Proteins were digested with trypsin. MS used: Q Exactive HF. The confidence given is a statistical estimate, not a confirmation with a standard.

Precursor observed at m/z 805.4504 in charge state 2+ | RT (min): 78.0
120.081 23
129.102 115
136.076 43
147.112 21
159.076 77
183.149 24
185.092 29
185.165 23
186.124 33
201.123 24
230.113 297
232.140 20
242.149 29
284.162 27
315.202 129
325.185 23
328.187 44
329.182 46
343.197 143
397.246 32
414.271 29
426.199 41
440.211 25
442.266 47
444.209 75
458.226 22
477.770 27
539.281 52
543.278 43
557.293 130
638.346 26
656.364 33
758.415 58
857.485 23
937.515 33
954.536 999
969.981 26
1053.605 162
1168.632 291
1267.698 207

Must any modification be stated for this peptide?
The answer is no.

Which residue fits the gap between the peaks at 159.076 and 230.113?
A residue mass of 71.037, that of alanine (A), matches the observed gap of 71.037.

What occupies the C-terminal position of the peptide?
Arginine (R).

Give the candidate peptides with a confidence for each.
TGAIVDVPVGNELLGR (high, 99%)

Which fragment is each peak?
- 159.08: b2
- 230.11: b3
- 232.14: y2
- 242.15: int GAI
- 315.20: a4
- 325.19: b4-H2O
- 328.19: int IVD
- 343.20: b4
- 414.27: a5
- 442.27: b5
- 477.77: y9^2+
- 539.28: b6-H2O
- 557.29: b6
- 638.35: b7-H2O
- 656.36: b7
- 758.42: y7
- 857.49: y8
- 937.52: y9-NH3
- 954.54: y9
- 1053.61: y10
- 1168.63: y11
- 1267.70: y12

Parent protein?
ATP synthase subunit alpha (100118763, A0A7M6UW39), residues 127 to 142.

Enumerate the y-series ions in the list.
y2, y7, y8, y9, y10, y11 and y12.

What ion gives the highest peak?
The identity of the m/z 954.536 peak is y9: the last 9 residues (PVGNELLGR), charge 1+.